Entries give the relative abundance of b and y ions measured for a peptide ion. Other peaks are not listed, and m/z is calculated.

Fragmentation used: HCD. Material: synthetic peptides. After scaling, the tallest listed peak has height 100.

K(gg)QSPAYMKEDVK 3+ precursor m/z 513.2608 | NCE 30
x: 147.113; y: 29; id: y1
x: 246.181; y: 100; id: y2
x: 309.676; y: 2; id: y5²⁺
x: 361.208; y: 2; id: y3
x: 371.204; y: 13; id: b2
x: 375.197; y: 5; id: y6²⁺
x: 456.728; y: 4; id: y7²⁺
x: 458.236; y: 16; id: b3
x: 490.251; y: 10; id: y4
x: 492.247; y: 3; id: y8²⁺
x: 540.773; y: 15; id: y9²⁺
x: 584.289; y: 46; id: y10²⁺
x: 589.287; y: 4; id: b9²⁺
x: 626.326; y: 20; id: b5
x: 646.801; y: 56; id: b10²⁺
x: 648.319; y: 7; id: y11²⁺
x: 696.335; y: 4; id: b11²⁺
x: 749.386; y: 19; id: y6
x: 789.389; y: 15; id: b6
x: 912.450; y: 11; id: y7
x: 920.429; y: 9; id: b7
x: 983.487; y: 4; id: y8
x: 1080.539; y: 6; id: y9
x: 1167.571; y: 3; id: y10

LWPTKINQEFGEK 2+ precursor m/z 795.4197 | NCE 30
x: 147.113; y: 3; id: y1
x: 300.171; y: 14; id: b2
x: 333.177; y: 3; id: y3
x: 480.245; y: 5; id: y4
x: 546.788; y: 8; id: y9²⁺
x: 597.312; y: 6; id: y10²⁺
x: 609.288; y: 1; id: y5
x: 645.838; y: 100; id: y11²⁺
x: 738.878; y: 10; id: y12²⁺
x: 851.389; y: 9; id: y7
x: 964.473; y: 11; id: y8
x: 1092.568; y: 5; id: y9
x: 1193.616; y: 4; id: y10
x: 1290.669; y: 35; id: y11

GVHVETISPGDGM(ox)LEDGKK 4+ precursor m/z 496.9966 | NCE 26
x: 147.113; y: 4; id: y1
x: 157.097; y: 2; id: b2
x: 294.156; y: 3; id: b3
x: 312.161; y: 2; id: b6²⁺
x: 332.229; y: 4; id: y3
x: 368.703; y: 2; id: b7²⁺
x: 388.185; y: 41; id: y11³⁺
x: 393.224; y: 3; id: b4
x: 412.219; y: 10; id: b8²⁺
x: 417.196; y: 15; id: y12³⁺
x: 447.223; y: 1; id: y8²⁺
x: 447.256; y: 5; id: y4
x: 504.737; y: 2; id: y9²⁺
x: 522.267; y: 5; id: b5
x: 533.248; y: 12; id: y10²⁺
x: 564.610; y: 3; id: y16³⁺
x: 576.299; y: 4; id: y5
x: 581.774; y: 100; id: y11²⁺
x: 623.315; y: 26; id: b6
x: 625.290; y: 47; id: y12²⁺
x: 689.383; y: 2; id: y6
x: 736.399; y: 10; id: b7
x: 823.431; y: 8; id: b8
x: 893.440; y: 2; id: y8
x: 1008.467; y: 1; id: y9
x: 1065.488; y: 2; id: y10

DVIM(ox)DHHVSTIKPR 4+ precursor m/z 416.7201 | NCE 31
x: 175.119; y: 15; id: y1
x: 215.103; y: 26; id: b2
x: 257.179; y: 2; id: y4²⁺
x: 272.172; y: 44; id: y2
x: 307.703; y: 6; id: y5²⁺
x: 313.191; y: 2; id: y8³⁺
x: 351.219; y: 15; id: y6²⁺
x: 358.877; y: 16; id: y9³⁺
x: 397.219; y: 3; id: y10³⁺
x: 400.267; y: 35; id: y3
x: 400.753; y: 6; id: y7²⁺
x: 446.231; y: 28; id: y11³⁺
x: 469.283; y: 38; id: y8²⁺
x: 483.926; y: 49; id: y12³⁺
x: 513.351; y: 28; id: y4
x: 537.812; y: 40; id: y9²⁺
x: 576.261; y: 24; id: b10²⁺
x: 595.325; y: 30; id: y10²⁺
x: 614.398; y: 35; id: y5
x: 668.843; y: 49; id: y11²⁺
x: 701.430; y: 100; id: y6
x: 800.499; y: 33; id: y7
x: 937.558; y: 23; id: y8

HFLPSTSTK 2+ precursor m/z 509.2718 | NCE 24
x: 147.113; y: 10; id: y1
x: 248.160; y: 9; id: y2
x: 285.135; y: 82; id: b2
x: 335.193; y: 4; id: y3
x: 398.219; y: 27; id: b3
x: 436.240; y: 2; id: y4
x: 523.272; y: 2; id: y5
x: 582.303; y: 1; id: b5
x: 620.325; y: 67; id: y6
x: 683.351; y: 3; id: b6
x: 733.409; y: 100; id: y7
x: 770.383; y: 5; id: b7
x: 871.431; y: 7; id: b8
x: 880.477; y: 68; id: y8

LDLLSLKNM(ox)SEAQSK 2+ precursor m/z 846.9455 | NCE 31
x: 147.113; y: 23; id: y1
x: 229.118; y: 35; id: b2
x: 234.145; y: 54; id: y2
x: 342.202; y: 100; id: b3
x: 362.203; y: 19; id: y3
x: 433.241; y: 35; id: y4
x: 455.286; y: 15; id: b4
x: 542.318; y: 12; id: b5
x: 562.283; y: 8; id: y5
x: 576.290; y: 4; id: y10²⁺
x: 619.806; y: 23; id: y11²⁺
x: 649.315; y: 23; id: y6
x: 676.348; y: 19; id: y12²⁺
x: 732.890; y: 38; id: y13²⁺
x: 790.403; y: 15; id: y14²⁺
x: 796.351; y: 4; id: y7
x: 910.393; y: 54; id: y8
x: 1038.488; y: 54; id: y9
x: 1151.573; y: 19; id: y10
x: 1238.604; y: 46; id: y11

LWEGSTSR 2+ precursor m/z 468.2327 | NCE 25
x: 175.119; y: 3; id: y1
x: 300.171; y: 34; id: b2
x: 363.199; y: 1; id: y3
x: 411.691; y: 9; id: y7²⁺
x: 429.213; y: 3; id: b3
x: 450.231; y: 3; id: y4
x: 507.252; y: 33; id: y5
x: 636.295; y: 100; id: y6
x: 822.374; y: 13; id: y7

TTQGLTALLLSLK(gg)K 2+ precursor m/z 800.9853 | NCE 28
x: 147.113; y: 8; id: y1
x: 203.103; y: 9; id: b2
x: 331.161; y: 6; id: b3
x: 388.183; y: 19; id: b4
x: 389.251; y: 12; id: y2
x: 501.267; y: 15; id: b5
x: 502.335; y: 11; id: y3
x: 589.367; y: 47; id: y4
x: 602.314; y: 9; id: b6
x: 673.352; y: 8; id: b7
x: 699.938; y: 29; id: y12²⁺
x: 702.451; y: 41; id: y5
x: 750.461; y: 7; id: y13²⁺
x: 786.436; y: 9; id: b8
x: 815.535; y: 45; id: y6
x: 899.520; y: 10; id: b9
x: 928.619; y: 35; id: y7
x: 999.656; y: 48; id: y8
x: 1012.604; y: 7; id: b10
x: 1099.636; y: 4; id: b11
x: 1100.704; y: 100; id: y9
x: 1213.788; y: 14; id: y10
x: 1270.809; y: 49; id: y11
x: 1398.868; y: 10; id: y12
x: 1454.858; y: 2; id: b13

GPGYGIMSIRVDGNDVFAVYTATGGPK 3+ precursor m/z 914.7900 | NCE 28
x: 147.113; y: 13; id: y1
x: 155.081; y: 25; id: b2
x: 212.103; y: 43; id: b3
x: 244.166; y: 21; id: y2
x: 301.187; y: 16; id: y3
x: 358.208; y: 26; id: y4
x: 375.166; y: 19; id: b4
x: 432.188; y: 10; id: b5
x: 459.256; y: 26; id: y5
x: 530.293; y: 25; id: y6
x: 545.272; y: 15; id: b6
x: 631.341; y: 41; id: y7
x: 676.312; y: 7; id: b7
x: 766.862; y: 34; id: b15²⁺
x: 794.404; y: 100; id: y8
x: 816.396; y: 15; id: b16²⁺
x: 876.428; y: 6; id: b9
x: 893.473; y: 68; id: y9
x: 925.449; y: 10; id: b18²⁺
x: 933.971; y: 16; id: y18²⁺
x: 964.510; y: 57; id: y10
x: 990.513; y: 7; id: y19²⁺
x: 1032.530; y: 9; id: b10
x: 1034.029; y: 35; id: y20²⁺
x: 1099.549; y: 63; id: y21²⁺
x: 1111.578; y: 68; id: y11
x: 1131.598; y: 4; id: b11
x: 1156.091; y: 15; id: y22²⁺
x: 1184.602; y: 90; id: y23²⁺
x: 1210.647; y: 13; id: y12
x: 1246.625; y: 7; id: b12
x: 1266.134; y: 18; id: y24²⁺
x: 1294.644; y: 24; id: y25²⁺
x: 1298.629; y: 9; id: b26²⁺
x: 1496.738; y: 7; id: y15
x: 1532.716; y: 10; id: b15

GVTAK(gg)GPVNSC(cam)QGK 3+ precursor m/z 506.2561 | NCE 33
x: 147.113; y: 6; id: y1
x: 157.097; y: 51; id: b2
x: 204.134; y: 22; id: y2
x: 258.145; y: 17; id: b3
x: 290.131; y: 2; id: y5²⁺
x: 329.182; y: 3; id: b4
x: 332.193; y: 16; id: y3
x: 347.153; y: 2; id: y6²⁺
x: 363.201; y: 2; id: b7²⁺
x: 445.213; y: 11; id: y8²⁺
x: 473.724; y: 9; id: y9²⁺
x: 492.223; y: 27; id: y4
x: 571.320; y: 5; id: b5
x: 579.255; y: 57; id: y5
x: 593.288; y: 3; id: b11²⁺
x: 594.793; y: 76; id: y10²⁺
x: 628.341; y: 6; id: b6
x: 630.312; y: 17; id: y11²⁺
x: 680.836; y: 23; id: y12²⁺
x: 693.298; y: 100; id: y6
x: 725.394; y: 2; id: b7
x: 792.367; y: 14; id: y7
x: 824.462; y: 2; id: b8
x: 889.420; y: 43; id: y8
x: 946.441; y: 95; id: y9
x: 1188.579; y: 5; id: y10

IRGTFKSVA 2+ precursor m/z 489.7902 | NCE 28
x: 189.123; y: 19; id: y2
x: 270.192; y: 4; id: b2
x: 276.155; y: 8; id: y3
x: 352.216; y: 15; id: b6²⁺
x: 395.732; y: 36; id: b7²⁺
x: 404.250; y: 4; id: y4
x: 428.262; y: 5; id: b4
x: 433.248; y: 2; id: y8²⁺
x: 445.266; y: 100; id: b8²⁺
x: 575.330; y: 22; id: b5
x: 703.425; y: 57; id: b6
x: 790.457; y: 17; id: b7

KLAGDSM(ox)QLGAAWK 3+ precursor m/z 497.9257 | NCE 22
x: 147.113; y: 4; id: y1
x: 159.094; y: 3; id: W immonium
x: 242.186; y: 2; id: b2
x: 313.223; y: 3; id: b3
x: 323.190; y: 4; id: y6²⁺
x: 333.192; y: 5; id: y2
x: 360.173; y: 7; id: b7²⁺
x: 387.219; y: 3; id: y7²⁺
x: 404.229; y: 5; id: y3
x: 424.203; y: 27; id: b8²⁺
x: 460.737; y: 2; id: y8²⁺
x: 475.266; y: 6; id: y4
x: 480.745; y: 15; id: b9²⁺
x: 485.272; y: 8; id: b5
x: 504.253; y: 3; id: y9²⁺
x: 509.255; y: 3; id: b10²⁺
x: 532.288; y: 100; id: y5
x: 544.774; y: 3; id: b11²⁺
x: 572.304; y: 9; id: b6
x: 580.292; y: 1; id: b12²⁺
x: 625.795; y: 2; id: y12²⁺
x: 645.372; y: 22; id: y6
x: 673.332; y: 2; id: b13²⁺
x: 682.337; y: 1; id: y13²⁺
x: 719.339; y: 12; id: b7
x: 773.430; y: 12; id: y7
x: 847.398; y: 27; id: b8

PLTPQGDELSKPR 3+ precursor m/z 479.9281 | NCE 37
x: 175.119; y: 17; id: y1
x: 200.637; y: 1; id: y3²⁺
x: 211.144; y: 66; id: b2
x: 244.153; y: 3; id: y4²⁺
x: 272.172; y: 51; id: y2
x: 300.695; y: 7; id: y5²⁺
x: 312.192; y: 28; id: b3
x: 365.216; y: 5; id: y6²⁺
x: 400.267; y: 19; id: y3
x: 422.730; y: 2; id: y7²⁺
x: 451.241; y: 7; id: y8²⁺
x: 487.299; y: 87; id: y4
x: 515.270; y: 14; id: y9²⁺
x: 537.303; y: 3; id: b5
x: 563.796; y: 63; id: y10²⁺
x: 600.383; y: 39; id: y5
x: 614.320; y: 9; id: y11²⁺
x: 709.352; y: 6; id: b7
x: 729.425; y: 37; id: y6
x: 838.394; y: 2; id: b8
x: 844.452; y: 17; id: y7
x: 901.474; y: 100; id: y8
x: 1029.532; y: 39; id: y9
x: 1126.585; y: 12; id: y10

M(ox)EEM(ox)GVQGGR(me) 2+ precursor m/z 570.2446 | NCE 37
x: 189.135; y: 11; id: y1
x: 246.156; y: 8; id: y2
x: 277.085; y: 45; id: b2
x: 303.178; y: 68; id: y3
x: 367.684; y: 3; id: y7²⁺
x: 406.128; y: 36; id: b3
x: 431.236; y: 87; id: y4
x: 530.305; y: 16; id: y5
x: 587.326; y: 100; id: y6
x: 709.253; y: 2; id: b6
x: 734.361; y: 36; id: y7
x: 863.404; y: 24; id: y8
x: 992.447; y: 6; id: y9